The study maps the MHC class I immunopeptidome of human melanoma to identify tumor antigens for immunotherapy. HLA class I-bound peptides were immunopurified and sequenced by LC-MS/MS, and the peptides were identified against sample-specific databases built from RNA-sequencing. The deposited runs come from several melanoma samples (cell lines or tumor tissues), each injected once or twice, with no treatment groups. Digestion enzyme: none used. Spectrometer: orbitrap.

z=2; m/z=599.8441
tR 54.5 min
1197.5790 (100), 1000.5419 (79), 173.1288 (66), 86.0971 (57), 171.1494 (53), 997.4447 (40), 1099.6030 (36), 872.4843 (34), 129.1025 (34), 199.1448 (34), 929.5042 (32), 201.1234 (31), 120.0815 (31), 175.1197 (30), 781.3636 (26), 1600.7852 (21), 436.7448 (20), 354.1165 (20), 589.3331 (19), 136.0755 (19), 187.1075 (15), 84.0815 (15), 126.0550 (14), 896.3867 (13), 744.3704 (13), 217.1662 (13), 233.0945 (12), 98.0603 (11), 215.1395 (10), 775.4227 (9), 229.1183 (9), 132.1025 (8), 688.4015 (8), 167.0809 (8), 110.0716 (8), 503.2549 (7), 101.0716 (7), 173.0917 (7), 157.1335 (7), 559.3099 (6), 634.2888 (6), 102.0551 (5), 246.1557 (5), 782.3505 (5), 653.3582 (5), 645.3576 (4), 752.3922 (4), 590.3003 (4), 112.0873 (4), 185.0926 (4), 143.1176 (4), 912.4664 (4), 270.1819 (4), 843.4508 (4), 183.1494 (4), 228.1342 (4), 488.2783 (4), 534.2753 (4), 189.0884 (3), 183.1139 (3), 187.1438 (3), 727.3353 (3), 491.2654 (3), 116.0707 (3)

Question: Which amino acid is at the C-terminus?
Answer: The residue is arginine (R).

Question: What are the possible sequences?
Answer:
  VVAGPSVTLEAR (very high, 99%)

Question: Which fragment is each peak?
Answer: y10 1000.5419, imm L/I 86.0971, a2 171.1494, y11 1099.6030, y8 872.4843, b2 199.1448, y9 929.5042, y1 175.1197, y8++ 436.7448, y5 589.3331, y7 775.4227, y6 688.4015, imm E 102.0551, y2 246.1557, imm R-NH3 112.0873, y9-NH3 912.4664, b3 270.1819, internal VAG 228.1342, y4 488.2783

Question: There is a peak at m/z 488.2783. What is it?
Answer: The peak at m/z 488.2783 is assigned to y4, which represents the last 4 residues (LEAR), charge 1+.

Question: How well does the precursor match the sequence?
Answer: Referenced to the computed m/z of 599.8431, the error is +1.6 ppm.

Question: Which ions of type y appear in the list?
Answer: y1, y2, y4, y5, y6, y7, y8, y9, y10 and y11.